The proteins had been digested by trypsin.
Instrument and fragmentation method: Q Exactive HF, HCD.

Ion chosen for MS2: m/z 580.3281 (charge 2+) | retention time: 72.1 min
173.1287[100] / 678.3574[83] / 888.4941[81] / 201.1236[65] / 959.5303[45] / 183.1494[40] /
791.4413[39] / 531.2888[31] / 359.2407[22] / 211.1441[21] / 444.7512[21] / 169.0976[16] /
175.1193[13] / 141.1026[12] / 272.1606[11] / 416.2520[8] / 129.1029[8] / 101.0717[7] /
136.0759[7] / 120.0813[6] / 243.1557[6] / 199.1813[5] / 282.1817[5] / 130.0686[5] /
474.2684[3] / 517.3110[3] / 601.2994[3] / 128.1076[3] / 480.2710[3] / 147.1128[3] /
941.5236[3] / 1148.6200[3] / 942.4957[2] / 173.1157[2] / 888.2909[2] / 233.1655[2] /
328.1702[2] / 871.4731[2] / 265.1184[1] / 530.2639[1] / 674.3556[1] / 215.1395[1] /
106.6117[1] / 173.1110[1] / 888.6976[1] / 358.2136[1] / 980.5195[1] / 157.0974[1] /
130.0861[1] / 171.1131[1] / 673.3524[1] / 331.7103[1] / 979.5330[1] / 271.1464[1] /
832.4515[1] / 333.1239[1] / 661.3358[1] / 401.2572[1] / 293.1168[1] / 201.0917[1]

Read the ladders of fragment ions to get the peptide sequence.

Given a precursor m/z of 580.3281 and a charge of 2+, the neutral mass equals 1158.642 Da.

y fragments, read from the C-terminus, starting with one water and one proton (19.018):
y1 175.1193: +156.1015 = R
y3 359.2407: +184.1214 = a gap (could be A + L/I, in either order)
y4 474.2684: +115.0277 = D
y5 531.2888: +57.0204 = G
y6 678.3574: +147.0686 = F
y7 791.4413: +113.0839 = L/I
y8 888.4941: +97.0528 = P
y9 959.5303: +71.0362 = A
Last y ion to whole peptide (MH+): 200.12 = a gap (could be L/I + S, or T + V, in either order)

b ladder from the N-terminus, baseline proton = 1.007:
b2 201.1236: +200.1163 = a gap (could be L/I + S, or T + V, in either order)
b3 272.1606: +71.0370 = A

Sequence with mass gaps: (200.1163 Da)APLFGD(184.1214 Da)R. Any L could be I.

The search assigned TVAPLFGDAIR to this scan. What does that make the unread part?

200.1163 Da is TV, whose residues add up to 200.116.
184.1214 Da is AI, whose residues add up to 184.121.
The whole peptide comes to 1158.640 Da, against 1158.642 measured.

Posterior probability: 99%
Peaks accounted for: F immonium at 120.0813 | AP-CO internal at 141.1026 | AP internal at 169.0976 | VA internal at 171.1131 | a2 at 173.1287 | y1 at 175.1193 | PL-CO internal at 183.1494 | b2 at 201.1236 | PL internal at 211.1441 | b3 at 272.1606 | APL internal at 282.1817 | PLF internal at 358.2136 | y3 at 359.2407 | y8^2 at 444.7512 | y4 at 474.2684 | y9^2 at 480.2710 | PLFGD internal at 530.2639 | y5 at 531.2888 | PLFGDA internal at 601.2994 | y6-NH3 at 661.3358 | y6 at 678.3574 | y7 at 791.4413 | y8-NH3 at 871.4731 | y8 at 888.4941 | y9-H2O at 941.5236 | y9 at 959.5303